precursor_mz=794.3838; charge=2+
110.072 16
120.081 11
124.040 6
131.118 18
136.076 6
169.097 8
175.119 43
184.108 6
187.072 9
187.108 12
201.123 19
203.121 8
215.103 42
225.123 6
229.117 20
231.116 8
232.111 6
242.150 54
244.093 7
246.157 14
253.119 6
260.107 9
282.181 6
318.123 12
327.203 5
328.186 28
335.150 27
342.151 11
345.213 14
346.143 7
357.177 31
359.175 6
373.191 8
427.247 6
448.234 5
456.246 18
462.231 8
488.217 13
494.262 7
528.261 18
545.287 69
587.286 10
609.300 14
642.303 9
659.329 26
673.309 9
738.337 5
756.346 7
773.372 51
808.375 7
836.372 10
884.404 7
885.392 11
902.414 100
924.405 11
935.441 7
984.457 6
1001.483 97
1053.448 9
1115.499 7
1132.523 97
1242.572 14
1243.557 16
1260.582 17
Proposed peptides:
#1 VDLQMVENNPIC[+57.0215]R [0.99]
Modifications: carbamidomethylation on C12; Formula: C65H110N20O22S2; Theoretical neutral mass: 1586.7545 Da; Share of listed intensity explained: 80%; Bond coverage: 11 of 12; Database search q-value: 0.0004
Peak assignments:
175.119	y1+
335.150	y2+
448.234	y3+
545.287	y4+
659.329	y5+
773.372	y6+
902.414	y7+
1001.483	y8+
1132.523	y9+
1260.582	y10+
215.103	b2+
328.186	b3+
456.246	b4+
587.286	b5+
318.123	y2-NH3+
528.261	y4-NH3+
642.303	y5-NH3+
756.346	y6-NH3+
884.404	y7-H2O+
885.392	y7-NH3+
984.457	y8-NH3+
1115.499	y9-NH3+
1242.572	y10-H2O+
1243.557	y10-NH3+
187.108	a2+
201.123	int(DL-CO)
203.121	int(MV-CO)
229.117	int(DL)
231.116	int(MV)
232.111	int(QM-CO)
242.150	int(LQ)
244.093	int(EN)
260.107	int(QM)
357.177	int(DLQ)
359.175	int(QMV)
373.191	int(LQM)
488.217	int(DLQM)

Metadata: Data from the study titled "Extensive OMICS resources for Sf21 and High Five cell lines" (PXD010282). Species in the dataset: Spodoptera frugiperda and Trichoplusia ni. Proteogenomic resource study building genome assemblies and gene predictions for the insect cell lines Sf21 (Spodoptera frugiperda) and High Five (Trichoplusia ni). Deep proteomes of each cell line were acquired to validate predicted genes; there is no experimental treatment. Sample conditions: strain: Sf21; material: cells; extract: tryptic peptides, high pH reversed-phase prefractionated; method: MaxQuant Andromeda peak list, HCD FTMS. Digestion enzyme: trypsin. The peak lists were processed by MaxQuant, which moves fragments of known charge to their 1+ m/z.